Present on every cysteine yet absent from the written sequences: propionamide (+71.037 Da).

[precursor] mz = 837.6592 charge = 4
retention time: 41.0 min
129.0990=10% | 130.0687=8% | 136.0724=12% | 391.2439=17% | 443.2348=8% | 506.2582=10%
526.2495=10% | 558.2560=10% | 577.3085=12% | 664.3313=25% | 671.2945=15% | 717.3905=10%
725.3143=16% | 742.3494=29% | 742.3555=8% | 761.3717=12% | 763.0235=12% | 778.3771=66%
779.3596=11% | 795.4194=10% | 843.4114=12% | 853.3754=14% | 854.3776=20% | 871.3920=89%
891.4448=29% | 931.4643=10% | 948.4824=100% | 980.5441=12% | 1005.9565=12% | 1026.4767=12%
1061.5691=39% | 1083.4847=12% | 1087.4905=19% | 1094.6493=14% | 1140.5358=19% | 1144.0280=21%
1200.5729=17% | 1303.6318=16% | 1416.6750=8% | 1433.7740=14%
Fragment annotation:
m/z 391.2439: y3 +MLK
m/z 506.2582: y4 +D
m/z 577.3085: y5 +A
m/z 664.3313: y6 +S
m/z 778.3771: y7 +N
m/z 948.4824: y9 +GL
m/z 1061.5691: y10 +L
m/z 1303.6318: y24 2+
m/z 742.3494: b6
m/z 871.3920: b7 +E
m/z 1083.4847: b9 +PD
m/z 1005.9565: b18 2+
m/z 1087.4905: b19 2+ +Y
m/z 1144.0280: b20 2+ +L
m/z 763.0235: b20 3+
m/z 1200.5729: b21 2+ +L
m/z 931.4643: y9-NH3
m/z 853.3754: b7-H2O
m/z 854.3776: b7-NH3
Best hit: QREEQAEPDGNEEADKIAYLLGLNSADMLK (confidence 90%)
Theoretical neutral mass: 3346.5987 Da | Mass error: +2.7 ppm | Backbone bonds with an ion: 12 of 29 | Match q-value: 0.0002 | Precursor neutral mass: 3346.608 Da

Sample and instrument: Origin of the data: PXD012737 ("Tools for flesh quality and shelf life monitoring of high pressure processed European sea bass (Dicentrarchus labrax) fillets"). Sample from Dicentrarchus labrax. Recorded for this sample: run type: pooled QC. The proteins underwent trypsin digestion. The instrument in this experiment was TripleTOF 5600.